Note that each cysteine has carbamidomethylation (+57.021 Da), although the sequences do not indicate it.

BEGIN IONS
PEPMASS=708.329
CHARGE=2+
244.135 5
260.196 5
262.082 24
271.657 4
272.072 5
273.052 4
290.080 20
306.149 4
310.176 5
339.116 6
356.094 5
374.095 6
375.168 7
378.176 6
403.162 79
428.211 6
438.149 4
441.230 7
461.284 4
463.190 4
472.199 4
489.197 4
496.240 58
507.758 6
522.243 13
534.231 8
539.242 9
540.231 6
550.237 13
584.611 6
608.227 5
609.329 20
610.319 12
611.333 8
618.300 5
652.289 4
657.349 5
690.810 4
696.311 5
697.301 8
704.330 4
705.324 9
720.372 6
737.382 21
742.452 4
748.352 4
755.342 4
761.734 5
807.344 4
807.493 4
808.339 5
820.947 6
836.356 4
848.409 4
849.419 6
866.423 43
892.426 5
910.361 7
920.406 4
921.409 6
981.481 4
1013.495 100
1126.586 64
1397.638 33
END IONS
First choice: CELFEQLGEYK
Probability correct: 99%
Modified residues: only the fixed ones | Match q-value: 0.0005 | Protein match: Albumin (ALB, P02768) | Position in protein: 416-426 | Precursor neutral mass: 1414.643 Da | Termini: one end was not made by the enzyme | Order not fixed by the main ion series: C1-E2, G8-E9, Y10-K11
Annotation: 262.08 = a2 | 272.07 = b2-H2O | 290.08 = b2 | 310.18 = y2 | 375.17 = a3 | 403.16 = b3 | 428.21 = internal EQLG | 496.24 = y4 | 550.24 = b4 | 609.33 = y5 | 737.38 = y6 | 807.34 = b6 | 848.41 = y7-H2O | 866.42 = y7 | 892.43 = a7 | 920.41 = b7 | 1013.50 = y8 | 1126.59 = y9

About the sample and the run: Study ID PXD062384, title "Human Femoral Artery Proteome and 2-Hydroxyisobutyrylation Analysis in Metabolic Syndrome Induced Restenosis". In terms of species, the sample is from Homo sapiens. Proteins were cut into peptides with trypsin. The spectra were recorded on timsTOF Pro. Fragment m/z values are singly charged equivalents where a charge could be assigned, and as recorded otherwise.